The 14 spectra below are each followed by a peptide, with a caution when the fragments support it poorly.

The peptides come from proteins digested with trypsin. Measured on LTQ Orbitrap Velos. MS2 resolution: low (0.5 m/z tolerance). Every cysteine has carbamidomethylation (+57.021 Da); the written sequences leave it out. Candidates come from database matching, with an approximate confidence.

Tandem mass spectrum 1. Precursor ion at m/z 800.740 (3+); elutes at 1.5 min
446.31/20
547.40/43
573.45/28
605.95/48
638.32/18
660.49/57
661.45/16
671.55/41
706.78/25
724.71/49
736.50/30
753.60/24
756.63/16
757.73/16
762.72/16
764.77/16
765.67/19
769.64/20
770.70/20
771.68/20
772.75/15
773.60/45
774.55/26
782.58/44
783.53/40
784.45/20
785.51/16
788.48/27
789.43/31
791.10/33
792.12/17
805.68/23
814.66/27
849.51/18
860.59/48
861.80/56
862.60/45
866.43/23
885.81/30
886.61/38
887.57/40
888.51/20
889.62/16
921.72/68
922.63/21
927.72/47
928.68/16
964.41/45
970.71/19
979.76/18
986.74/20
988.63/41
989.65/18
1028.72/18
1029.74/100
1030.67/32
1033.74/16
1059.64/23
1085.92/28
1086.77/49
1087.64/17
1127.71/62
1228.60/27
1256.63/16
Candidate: ANDAAGD(-h2o)GTTTATVLAQSIITEGLK (long shot); alternatively ANDAAGDGTT(-h2o)TATVLAQSIITEGLK (long shot); alternatively ANDAAGDGT(-h2o)TTATVLAQSIITEGLK (long shot); alternatively AND(-h2o)AAGDGTTTATVLAQSIITEGLK (long shot)
Fragment matches, taking the likeliest candidate: 446.31 = y4; 547.40 = y5; 605.95 = b14-H2O 2+; 660.49 = y6; 661.45 = y6 isotope; 671.55 = b15 2+; 773.60 = y7; 774.55 = y7 isotope; 805.68 = b18-H2O 2+; 814.66 = b18 2+ or y16-H2O 2+; 860.59 = y8; 927.72 = b20 2+; 970.71 = y20-H2O 2+ or y9-H2O; 979.76 = y20 2+; 988.63 = y9; 989.65 = y9 isotope; 1033.74 = b22-H2O 2+; 1059.64 = y10; 1127.71 = b24 2+; 1228.60 = b14

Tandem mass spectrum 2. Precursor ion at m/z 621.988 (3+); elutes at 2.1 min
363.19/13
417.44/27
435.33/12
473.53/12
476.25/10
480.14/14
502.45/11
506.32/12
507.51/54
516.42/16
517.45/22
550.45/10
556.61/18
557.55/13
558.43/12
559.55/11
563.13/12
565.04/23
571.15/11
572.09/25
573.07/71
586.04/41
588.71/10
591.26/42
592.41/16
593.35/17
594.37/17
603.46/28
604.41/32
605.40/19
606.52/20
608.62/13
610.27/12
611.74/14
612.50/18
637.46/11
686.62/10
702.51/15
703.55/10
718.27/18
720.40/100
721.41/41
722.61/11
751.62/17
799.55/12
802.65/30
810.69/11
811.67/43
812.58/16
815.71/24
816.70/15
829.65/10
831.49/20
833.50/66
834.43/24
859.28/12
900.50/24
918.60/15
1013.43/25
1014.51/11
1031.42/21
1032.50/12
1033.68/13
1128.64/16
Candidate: ILGM(diox)GDVLSLIEDIESK (likely)
Fragment matches: 363.19 = y3; 417.44 = y7 2+; 476.25 = y4 or a5; 507.51 = b10-H2O 2+; 516.42 = b10 2+; 517.45 = y9 2+; 573.07 = b11 2+; 591.26 = y5; 592.41 = y5 isotope; 637.46 = b12 2+; 720.40 = y6; 721.41 = y6 isotope; 751.62 = b14 2+; 831.49 = b8; 833.50 = y7; 834.43 = y7 isotope; 900.50 = b9-H2O; 918.60 = b9; 1033.68 = y9

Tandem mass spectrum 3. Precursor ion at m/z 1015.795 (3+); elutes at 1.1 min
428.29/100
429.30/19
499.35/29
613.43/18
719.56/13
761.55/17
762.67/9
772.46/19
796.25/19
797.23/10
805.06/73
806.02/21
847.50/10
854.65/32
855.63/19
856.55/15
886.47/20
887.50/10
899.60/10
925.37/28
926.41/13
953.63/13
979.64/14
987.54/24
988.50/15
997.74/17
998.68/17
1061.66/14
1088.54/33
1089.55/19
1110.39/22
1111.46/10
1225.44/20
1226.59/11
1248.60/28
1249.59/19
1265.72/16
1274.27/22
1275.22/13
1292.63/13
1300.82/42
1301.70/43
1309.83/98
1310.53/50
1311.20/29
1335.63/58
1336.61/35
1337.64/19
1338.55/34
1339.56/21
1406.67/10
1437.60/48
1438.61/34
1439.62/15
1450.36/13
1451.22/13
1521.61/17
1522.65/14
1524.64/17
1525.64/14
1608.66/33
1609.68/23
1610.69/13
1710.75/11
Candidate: GANFDKYEGQDIVSN(deam)ASCTTNCLAPLAK (very likely)
Chemical formula: C128H201N35O47S2; Calculated monoisotopic mass: 3044.3856 Da; Intensity explained: 77%; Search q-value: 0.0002
Fragment matches: 428.29 = y4; 429.30 = y4 isotope; 499.35 = y5; 613.43 = b11 2+; 719.56 = b13 2+; 761.55 = y14 2+; 772.46 = y7; 796.25 = b7; 797.23 = b7 isotope; 805.06 = y15 2+; 854.65 = y16 2+; 886.47 = y8; 887.50 = y8 isotope; 899.60 = b17 2+; 925.37 = b8; 926.41 = b8 isotope; 979.64 = b18 2+; 987.54 = y9; 988.50 = y9 isotope; 1088.54 = y10; 1089.55 = y10 isotope; 1110.39 = b10; 1111.46 = b10 isotope; 1225.44 = b11; 1226.59 = b11 isotope; 1248.60 = y11; 1249.59 = y11 isotope; 1274.27 = b23 2+; 1300.82 = b24-H2O 2+; 1309.83 = b24 2+; 1335.63 = y12; 1336.61 = y12 isotope; 1338.55 = b12; 1339.56 = b12 isotope; 1406.67 = y13; 1437.60 = b13; 1438.61 = b13 isotope; 1450.36 = b27 2+ or y26-H2O 2+; 1521.61 = y14; 1522.65 = y14 isotope; 1524.64 = b14; 1525.64 = b14 isotope; 1608.66 = y15; 1609.68 = y15 isotope; 1710.75 = b16

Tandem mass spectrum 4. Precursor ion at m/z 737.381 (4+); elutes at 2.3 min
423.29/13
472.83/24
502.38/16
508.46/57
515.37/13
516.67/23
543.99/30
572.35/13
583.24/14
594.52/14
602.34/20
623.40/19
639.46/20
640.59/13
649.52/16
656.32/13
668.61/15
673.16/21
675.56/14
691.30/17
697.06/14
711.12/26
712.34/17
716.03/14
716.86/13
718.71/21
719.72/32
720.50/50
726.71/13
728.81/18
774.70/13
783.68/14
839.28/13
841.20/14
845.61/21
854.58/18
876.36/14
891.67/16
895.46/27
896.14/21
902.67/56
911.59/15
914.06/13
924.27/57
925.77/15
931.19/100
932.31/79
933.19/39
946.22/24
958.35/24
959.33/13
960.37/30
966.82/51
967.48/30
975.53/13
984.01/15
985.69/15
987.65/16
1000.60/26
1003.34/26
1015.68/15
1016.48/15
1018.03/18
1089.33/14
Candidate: FGVSAAAAVAVAAGPAEAAEEKTE(me)FDVILK (long shot); alternatively FGVSAAAAVAVAAGPAEAAE(me)EKTEFDVILK (long shot); alternatively FGVSAAAAVAVAAGPAEAAEE(me)KTEFDVILK (long shot); alternatively FGVSAAAAVAVAAGPAE(me)AAEEKTEFDVILK (long shot)
Fragment matches, taking the likeliest candidate: 508.46 = b12 2+; 656.32 = b16 2+; 902.67 = y16 2+; 931.19 = y17 2+; 966.82 = y18 2+; 1015.68 = b12

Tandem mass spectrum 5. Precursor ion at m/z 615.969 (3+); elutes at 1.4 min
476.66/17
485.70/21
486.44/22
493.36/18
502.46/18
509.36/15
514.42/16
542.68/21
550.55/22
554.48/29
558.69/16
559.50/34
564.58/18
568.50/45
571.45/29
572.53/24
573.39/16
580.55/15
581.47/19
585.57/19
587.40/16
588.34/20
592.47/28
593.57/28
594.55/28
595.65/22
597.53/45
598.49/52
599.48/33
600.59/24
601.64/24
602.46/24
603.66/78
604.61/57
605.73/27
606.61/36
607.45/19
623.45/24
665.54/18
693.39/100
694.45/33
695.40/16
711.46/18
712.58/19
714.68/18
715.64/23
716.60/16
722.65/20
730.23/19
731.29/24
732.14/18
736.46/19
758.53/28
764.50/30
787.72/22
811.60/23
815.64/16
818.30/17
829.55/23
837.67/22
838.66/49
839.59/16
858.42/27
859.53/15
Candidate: GITITSAATTAFW(diox)SGMAK (likely); alternatively GITITSAATTAFWSGM(diox)AK (long shot)
Fragment matches, taking the likeliest candidate: 493.36 = y5; 559.50 = b12-H2O 2+; 568.50 = b12 2+; 711.46 = y6; 731.29 = y14 2+; 838.66 = y16 2+; 858.42 = y7; 859.53 = y7 isotope

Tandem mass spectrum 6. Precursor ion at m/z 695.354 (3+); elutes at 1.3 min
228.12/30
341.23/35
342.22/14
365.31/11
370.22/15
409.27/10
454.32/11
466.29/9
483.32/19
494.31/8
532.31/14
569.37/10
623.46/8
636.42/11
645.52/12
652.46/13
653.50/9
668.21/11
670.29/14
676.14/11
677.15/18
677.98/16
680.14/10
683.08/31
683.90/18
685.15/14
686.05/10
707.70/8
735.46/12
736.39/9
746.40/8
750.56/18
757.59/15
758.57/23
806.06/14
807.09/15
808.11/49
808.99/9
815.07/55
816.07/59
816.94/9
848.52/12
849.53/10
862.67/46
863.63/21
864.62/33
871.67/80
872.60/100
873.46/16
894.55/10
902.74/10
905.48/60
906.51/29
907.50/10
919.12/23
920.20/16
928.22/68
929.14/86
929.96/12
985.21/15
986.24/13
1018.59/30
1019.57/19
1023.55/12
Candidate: INIIDTP(ox)GHVDFTIEVER (likely)
Fragment matches: 228.12 = b2; 341.23 = b3; 454.32 = b4; 532.31 = y4; 569.37 = b5; 645.52 = y5; 652.46 = b6-H2O; 670.29 = b6; 746.40 = y6; 758.57 = y13 2+; 816.07 = y14 2+; 872.60 = y15 2+; 929.14 = y16 2+

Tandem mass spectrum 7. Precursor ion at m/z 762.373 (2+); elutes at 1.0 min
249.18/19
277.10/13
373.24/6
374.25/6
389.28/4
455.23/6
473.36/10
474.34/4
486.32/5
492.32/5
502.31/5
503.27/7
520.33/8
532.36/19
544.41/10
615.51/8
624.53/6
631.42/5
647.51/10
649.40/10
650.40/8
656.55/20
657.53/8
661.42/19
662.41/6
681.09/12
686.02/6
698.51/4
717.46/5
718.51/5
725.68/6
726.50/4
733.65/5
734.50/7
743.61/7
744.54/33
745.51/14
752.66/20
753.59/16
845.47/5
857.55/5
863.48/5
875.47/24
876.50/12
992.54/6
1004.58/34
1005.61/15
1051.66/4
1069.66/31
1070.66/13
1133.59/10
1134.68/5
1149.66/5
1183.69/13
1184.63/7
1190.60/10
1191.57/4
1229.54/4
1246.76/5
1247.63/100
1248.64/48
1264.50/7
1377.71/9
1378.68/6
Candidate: YLGGEELTEE(me)EIK (toss-up); alternatively YLGGEELTEEE(me)IK (long shot)
Fragment matches, taking the likeliest candidate: 249.18 = a2; 277.10 = b2; 373.24 = b4-H2O; 389.28 = y3; 492.32 = a5; 502.31 = b5-H2O; 520.33 = b5; 532.36 = y4; 615.51 = y11-H2O 2+; 624.53 = y11 2+; 631.42 = b6-H2O; 649.40 = b6; 661.42 = y5; 662.41 = y5 isotope; 681.09 = y12 2+; 734.50 = a7; 845.47 = b8-H2O; 857.55 = y7-H2O; 863.48 = b8; 875.47 = y7; 876.50 = y7 isotope; 992.54 = b9; 1004.58 = y8; 1005.61 = y8 isotope; 1133.59 = y9; 1134.68 = y9 isotope; 1190.60 = y10; 1191.57 = y10 isotope; 1229.54 = y11-H2O; 1247.63 = y11; 1248.64 = y11 isotope; 1264.50 = b11; 1377.71 = b12; 1378.68 = b12 isotope

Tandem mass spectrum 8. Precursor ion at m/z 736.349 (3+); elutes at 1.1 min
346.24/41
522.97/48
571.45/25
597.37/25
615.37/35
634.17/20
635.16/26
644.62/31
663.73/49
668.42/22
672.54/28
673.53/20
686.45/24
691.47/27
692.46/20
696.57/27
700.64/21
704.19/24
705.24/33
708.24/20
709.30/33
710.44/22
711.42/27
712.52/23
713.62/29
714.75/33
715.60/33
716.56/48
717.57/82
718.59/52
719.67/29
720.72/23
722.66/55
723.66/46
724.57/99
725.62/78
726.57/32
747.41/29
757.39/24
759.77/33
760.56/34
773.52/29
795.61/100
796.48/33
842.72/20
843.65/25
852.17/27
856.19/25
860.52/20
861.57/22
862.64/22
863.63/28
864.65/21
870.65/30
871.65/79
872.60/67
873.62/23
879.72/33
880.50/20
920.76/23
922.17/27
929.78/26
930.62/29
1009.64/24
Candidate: SVDEAIAACGDAPEIM(ox)VIGGGR isolated at M+3 (very likely)
Chemical formula: C90H150N26O34S2; Calculated monoisotopic mass: 2203.0249 Da; Intensity explained: 26%; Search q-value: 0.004
Fragment matches: 346.24 = y4; 522.97 = y10 2+; 597.37 = b6-H2O; 615.37 = b6; 644.62 = y13 2+; 668.42 = b7-H2O; 686.45 = b7; 705.24 = y7; 724.57 = y14 2+; 757.39 = b8; 759.77 = y15 2+; 795.61 = y16 2+; 852.17 = y17 2+; 1009.64 = y20 2+

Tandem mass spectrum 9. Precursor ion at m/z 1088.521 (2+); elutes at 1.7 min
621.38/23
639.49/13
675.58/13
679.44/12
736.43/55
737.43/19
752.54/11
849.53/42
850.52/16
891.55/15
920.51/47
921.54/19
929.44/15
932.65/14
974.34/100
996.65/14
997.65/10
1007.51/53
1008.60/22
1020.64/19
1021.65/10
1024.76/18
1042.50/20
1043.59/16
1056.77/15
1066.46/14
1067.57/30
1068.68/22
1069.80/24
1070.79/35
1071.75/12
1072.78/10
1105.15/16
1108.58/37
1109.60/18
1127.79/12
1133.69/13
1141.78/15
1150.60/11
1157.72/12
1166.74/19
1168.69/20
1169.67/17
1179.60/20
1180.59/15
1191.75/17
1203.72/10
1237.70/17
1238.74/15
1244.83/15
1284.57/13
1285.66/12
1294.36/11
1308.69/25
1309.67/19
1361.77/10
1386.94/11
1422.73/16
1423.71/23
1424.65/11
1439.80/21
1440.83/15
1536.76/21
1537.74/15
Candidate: DSPILILDEATSALDTESER isolated at M+1 (toss-up)
Fragment matches: 621.38 = y5; 639.49 = b6; 736.43 = y6; 737.43 = y6 isotope; 752.54 = b7; 849.53 = y7 or b8-H2O; 920.51 = y8; 921.54 = y8 isotope; 996.65 = b9; 997.65 = b9 isotope; 1007.51 = y9; 1008.60 = y9 isotope; 1067.57 = b10; 1068.68 = b10 isotope; 1108.58 = y10; 1109.60 = y10 isotope; 1150.60 = b11-H2O; 1168.69 = b11; 1169.67 = b11 isotope; 1179.60 = y11; 1180.59 = y11 isotope; 1237.70 = b12-H2O; 1238.74 = b12-H2O isotope; 1308.69 = y12; 1309.67 = y12 isotope; 1423.71 = y13; 1424.65 = y13 isotope; 1439.80 = b14; 1440.83 = b14 isotope; 1536.76 = y14; 1537.74 = y14 isotope

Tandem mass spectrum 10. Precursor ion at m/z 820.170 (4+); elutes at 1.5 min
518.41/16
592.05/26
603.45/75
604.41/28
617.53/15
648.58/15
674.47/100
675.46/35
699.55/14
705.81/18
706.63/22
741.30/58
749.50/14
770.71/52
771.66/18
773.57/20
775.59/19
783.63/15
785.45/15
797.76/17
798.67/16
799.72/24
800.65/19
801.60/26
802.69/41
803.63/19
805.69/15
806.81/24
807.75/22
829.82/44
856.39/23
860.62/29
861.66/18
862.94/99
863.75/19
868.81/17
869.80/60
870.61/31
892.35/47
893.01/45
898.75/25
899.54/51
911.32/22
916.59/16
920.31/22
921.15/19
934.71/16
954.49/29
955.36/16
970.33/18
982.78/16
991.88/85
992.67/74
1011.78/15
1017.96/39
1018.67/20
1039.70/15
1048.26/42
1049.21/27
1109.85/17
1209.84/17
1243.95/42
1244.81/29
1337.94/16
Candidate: LLLEKPDM(ox)LLLDEPTN(deam)HLDAESVAWLER (likely); alternatively LLLEKP(ox)DMLLLDEPTN(deam)HLDAESVAWLER (long shot); alternatively LLLEKPDM(ox)LLLDEPTNHLDAESVAWLER isolated at M+1 (long shot)
Fragment matches, taking the likeliest candidate: 592.05 = b10 2+; 603.45 = y4; 604.41 = y4 isotope; 648.58 = b11 2+; 674.47 = y5; 675.46 = y5 isotope; 770.71 = b13 2+; 773.57 = y6; 860.62 = y7; 861.66 = y7 isotope; 869.80 = b15 2+; 934.71 = y16 2+; 991.88 = y17 2+; 1017.96 = y26 3+; 1109.85 = b19 2+; 1209.84 = b21 2+

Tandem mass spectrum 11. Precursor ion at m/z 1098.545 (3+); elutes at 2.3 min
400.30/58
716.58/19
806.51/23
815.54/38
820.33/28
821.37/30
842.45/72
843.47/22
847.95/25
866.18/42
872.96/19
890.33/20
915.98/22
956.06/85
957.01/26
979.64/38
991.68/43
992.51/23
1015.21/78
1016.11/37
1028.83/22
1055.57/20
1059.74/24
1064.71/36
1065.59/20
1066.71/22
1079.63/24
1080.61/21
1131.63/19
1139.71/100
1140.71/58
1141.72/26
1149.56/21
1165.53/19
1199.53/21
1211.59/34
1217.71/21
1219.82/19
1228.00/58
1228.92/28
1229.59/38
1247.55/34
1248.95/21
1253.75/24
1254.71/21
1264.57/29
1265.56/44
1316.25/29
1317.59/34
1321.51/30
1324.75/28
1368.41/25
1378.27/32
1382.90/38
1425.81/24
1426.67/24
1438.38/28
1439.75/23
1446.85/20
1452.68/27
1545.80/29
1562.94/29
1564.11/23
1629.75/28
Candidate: GVSFFNSVGGNVVAQVTGM(ox)GDNPSLSELIGPVK isolated at M+1 (likely); alternatively GVSFFN(deam)SVGGNVVAQVTGM(ox)GDNPSLSELIGPVK (long shot)
Fragment matches, taking the likeliest candidate: 400.30 = y4; 806.51 = y16-H2O 2+; 815.54 = y16 2+; 820.33 = b8-H2O; 842.45 = y8; 843.47 = y8 isotope; 866.18 = y17 2+; 979.64 = y19 2+; 1015.21 = y20 2+; 1055.57 = y21-H2O 2+; 1064.71 = y21 2+; 1066.71 = b11; 1139.71 = y11; 1140.71 = y11 isotope; 1165.53 = b12; 1199.53 = y24 2+; 1228.00 = y25 2+; 1253.75 = y12; 1254.71 = y12 isotope; 1264.57 = b13; 1321.51 = y27 2+; 1378.27 = y28 2+; 1425.81 = y14; 1426.67 = y14 isotope; 1438.38 = b29-H2O 2+; 1562.94 = b16; 1564.11 = b16 isotope; 1629.75 = y16

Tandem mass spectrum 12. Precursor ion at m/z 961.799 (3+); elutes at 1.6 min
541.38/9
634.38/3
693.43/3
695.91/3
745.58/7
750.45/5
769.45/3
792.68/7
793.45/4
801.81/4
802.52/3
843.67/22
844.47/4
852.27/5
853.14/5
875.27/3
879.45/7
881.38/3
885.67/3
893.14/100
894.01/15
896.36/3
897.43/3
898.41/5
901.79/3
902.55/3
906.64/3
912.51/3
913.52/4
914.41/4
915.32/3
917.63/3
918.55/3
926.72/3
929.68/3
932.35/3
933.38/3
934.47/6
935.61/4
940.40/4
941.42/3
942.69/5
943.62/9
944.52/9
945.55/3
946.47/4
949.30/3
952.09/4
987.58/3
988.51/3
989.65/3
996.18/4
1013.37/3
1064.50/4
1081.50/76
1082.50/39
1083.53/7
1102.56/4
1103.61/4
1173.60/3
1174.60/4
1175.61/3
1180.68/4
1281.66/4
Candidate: TAEDYLGE(me)PVTEAVITVPAYFNDAQR (long shot); alternatively TAE(me)DYLGEPVTEAVITVPAYFNDAQR (long shot)
Fragment matches, taking the likeliest candidate: 541.38 = y9 2+; 693.43 = b6; 843.67 = b16-H2O 2+; 893.14 = b17-H2O 2+; 913.52 = y7; 996.18 = y18 2+; 1081.50 = y9; 1082.50 = y9 isotope; 1180.68 = y10; 1281.66 = y11

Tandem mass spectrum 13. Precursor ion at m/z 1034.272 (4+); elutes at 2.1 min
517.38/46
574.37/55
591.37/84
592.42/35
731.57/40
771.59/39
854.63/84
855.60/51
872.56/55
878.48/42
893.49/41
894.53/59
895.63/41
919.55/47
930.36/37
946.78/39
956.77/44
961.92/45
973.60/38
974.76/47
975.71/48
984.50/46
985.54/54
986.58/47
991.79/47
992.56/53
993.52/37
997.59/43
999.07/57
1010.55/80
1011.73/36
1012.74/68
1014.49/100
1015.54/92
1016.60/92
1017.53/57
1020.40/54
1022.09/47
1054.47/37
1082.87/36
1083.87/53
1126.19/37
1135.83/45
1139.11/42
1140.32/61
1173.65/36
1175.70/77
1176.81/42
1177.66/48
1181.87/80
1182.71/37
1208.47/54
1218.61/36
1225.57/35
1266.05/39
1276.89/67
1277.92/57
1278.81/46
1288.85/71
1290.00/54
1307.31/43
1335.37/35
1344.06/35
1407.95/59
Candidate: SYLNIPAIISAAEITGAVAIHPGYGFLSENANFAEQVER isolated at M+1 (toss-up); alternatively SYLNIPAIISAAEITGAVAIHPGYGFLSEN(deam)ANFAEQVER (long shot); alternatively SYLNIPAIISAAEITGAVAIHPGYGFLSENAN(deam)FAEQVER (long shot)
Fragment matches, taking the likeliest candidate: 591.37 = b5; 592.42 = b5 isotope; 731.57 = y6; 872.56 = b8; 878.48 = y7; 985.54 = b9 or b20 2+; 992.56 = y8; 993.52 = y8 isotope; 1177.66 = y10; 1288.85 = y24 2+

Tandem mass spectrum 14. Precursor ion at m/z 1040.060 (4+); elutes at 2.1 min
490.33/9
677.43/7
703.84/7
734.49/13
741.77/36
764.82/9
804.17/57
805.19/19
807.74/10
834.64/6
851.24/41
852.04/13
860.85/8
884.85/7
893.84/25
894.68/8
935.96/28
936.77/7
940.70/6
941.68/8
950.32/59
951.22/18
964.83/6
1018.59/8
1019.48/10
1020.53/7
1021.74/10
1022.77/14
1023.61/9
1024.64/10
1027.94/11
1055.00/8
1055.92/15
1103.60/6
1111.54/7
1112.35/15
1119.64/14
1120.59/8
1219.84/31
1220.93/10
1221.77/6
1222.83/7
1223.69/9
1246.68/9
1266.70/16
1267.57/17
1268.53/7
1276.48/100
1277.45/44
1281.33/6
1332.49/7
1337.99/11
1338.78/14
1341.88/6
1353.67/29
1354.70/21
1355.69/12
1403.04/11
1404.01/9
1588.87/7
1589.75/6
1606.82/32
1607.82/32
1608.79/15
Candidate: LPTEVEVPVIGGHSGVTILPLLSQIPGVSFTEQEAAELTK isolated at M+1 (likely); alternatively LPTEVEVPVIGGHSGVTILPLLSQ(deam)IPGVSFTEQEAAELTK (long shot)
Fragment matches, taking the likeliest candidate: 490.33 = y4; 677.43 = y12 2+; 804.17 = y15 2+; 893.84 = b18 2+; 950.32 = b19 2+; 1018.59 = y9; 1024.64 = y19 2+; 1055.00 = b21 2+; 1111.54 = b22 2+; 1119.64 = y10; 1120.59 = y10 isotope; 1266.70 = y11; 1353.67 = y12; 1354.70 = y12 isotope; 1588.87 = y15-H2O; 1606.82 = y15; 1607.82 = y15 isotope